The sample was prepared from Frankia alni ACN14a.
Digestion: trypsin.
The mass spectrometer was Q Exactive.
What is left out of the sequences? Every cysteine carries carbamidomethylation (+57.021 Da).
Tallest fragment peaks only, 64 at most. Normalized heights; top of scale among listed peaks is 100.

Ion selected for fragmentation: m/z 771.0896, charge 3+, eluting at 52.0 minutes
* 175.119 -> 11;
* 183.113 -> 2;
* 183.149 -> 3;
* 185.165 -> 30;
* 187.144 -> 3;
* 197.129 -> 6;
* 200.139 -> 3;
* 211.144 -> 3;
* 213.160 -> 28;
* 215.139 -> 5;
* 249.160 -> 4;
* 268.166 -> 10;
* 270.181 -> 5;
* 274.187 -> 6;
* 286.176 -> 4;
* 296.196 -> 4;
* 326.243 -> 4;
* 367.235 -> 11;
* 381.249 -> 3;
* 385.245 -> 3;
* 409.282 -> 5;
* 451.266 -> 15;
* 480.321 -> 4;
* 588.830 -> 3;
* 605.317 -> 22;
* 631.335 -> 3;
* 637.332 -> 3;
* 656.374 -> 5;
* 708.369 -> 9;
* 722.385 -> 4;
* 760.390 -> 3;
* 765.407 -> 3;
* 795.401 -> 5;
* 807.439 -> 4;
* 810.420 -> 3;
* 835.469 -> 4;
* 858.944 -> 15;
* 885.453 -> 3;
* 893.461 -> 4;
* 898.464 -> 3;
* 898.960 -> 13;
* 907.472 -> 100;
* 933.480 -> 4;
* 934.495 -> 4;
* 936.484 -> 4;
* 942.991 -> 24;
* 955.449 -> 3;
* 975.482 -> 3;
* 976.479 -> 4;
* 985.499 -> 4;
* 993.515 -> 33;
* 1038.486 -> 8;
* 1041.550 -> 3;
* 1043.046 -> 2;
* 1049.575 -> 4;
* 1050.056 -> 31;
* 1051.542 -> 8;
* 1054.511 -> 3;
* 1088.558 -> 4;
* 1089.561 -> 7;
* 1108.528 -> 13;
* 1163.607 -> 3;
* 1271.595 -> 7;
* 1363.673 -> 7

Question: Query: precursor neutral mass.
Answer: 2310.247 Da, which is the difference m/z − 1.00728 multiplied by 3.

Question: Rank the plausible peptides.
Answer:
#1 LVLTAPPTAWATRPAQADLYR	almost certain

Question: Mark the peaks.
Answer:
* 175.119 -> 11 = y1;
* 183.113 -> 2 = unassigned;
* 183.149 -> 3 = unassigned;
* 185.165 -> 30 = a2;
* 187.144 -> 3 = internal LT-CO;
* 197.129 -> 6 = internal LT-H2O;
* 200.139 -> 3 = unassigned;
* 211.144 -> 3 = unassigned;
* 213.160 -> 28 = b2;
* 215.139 -> 5 = internal LT;
* 249.160 -> 4 = unassigned;
* 268.166 -> 10 = internal LTA-H2O;
* 270.181 -> 5 = unassigned;
* 274.187 -> 6 = unassigned;
* 286.176 -> 4 = internal LTA;
* 296.196 -> 4 = unassigned;
* 326.243 -> 4 = b3;
* 367.235 -> 11 = unassigned;
* 381.249 -> 3 = unassigned;
* 385.245 -> 3 = internal VLTA;
* 409.282 -> 5 = b4-H2O;
* 451.266 -> 15 = y3;
* 480.321 -> 4 = b5-H2O;
* 588.830 -> 3 = unassigned;
* 605.317 -> 22 = unassigned;
* 631.335 -> 3 = y11 2+;
* 637.332 -> 3 = y5;
* 656.374 -> 5 = unassigned;
* 708.369 -> 9 = unassigned;
* 722.385 -> 4 = unassigned;
* 760.390 -> 3 = unassigned;
* 765.407 -> 3 = unassigned;
* 795.401 -> 5 = unassigned;
* 807.439 -> 4 = unassigned;
* 810.420 -> 3 = y14 2+;
* 835.469 -> 4 = unassigned;
* 858.944 -> 15 = y15 2+;
* 885.453 -> 3 = unassigned;
* 893.461 -> 4 = unassigned;
* 898.464 -> 3 = y16-H2O 2+;
* 898.960 -> 13 = y16-NH3 2+;
* 907.472 -> 100 = y16 2+;
* 933.480 -> 4 = y8;
* 934.495 -> 4 = unassigned;
* 936.484 -> 4 = unassigned;
* 942.991 -> 24 = y17 2+;
* 955.449 -> 3 = unassigned;
* 975.482 -> 3 = unassigned;
* 976.479 -> 4 = unassigned;
* 985.499 -> 4 = unassigned;
* 993.515 -> 33 = y18 2+;
* 1038.486 -> 8 = unassigned;
* 1041.550 -> 3 = y19-NH3 2+;
* 1043.046 -> 2 = unassigned;
* 1049.575 -> 4 = unassigned;
* 1050.056 -> 31 = y19 2+;
* 1051.542 -> 8 = unassigned;
* 1054.511 -> 3 = unassigned;
* 1088.558 -> 4 = unassigned;
* 1089.561 -> 7 = unassigned;
* 1108.528 -> 13 = unassigned;
* 1163.607 -> 3 = unassigned;
* 1271.595 -> 7 = unassigned;
* 1363.673 -> 7 = unassigned
Likely also present: ALLHSAEIVDNINESESFGIR (3+, m/z 772.06): y6 (708.369); b7 (722.385); y7 (795.401); b8 (835.469); y9 (1038.486); b11 (1163.607)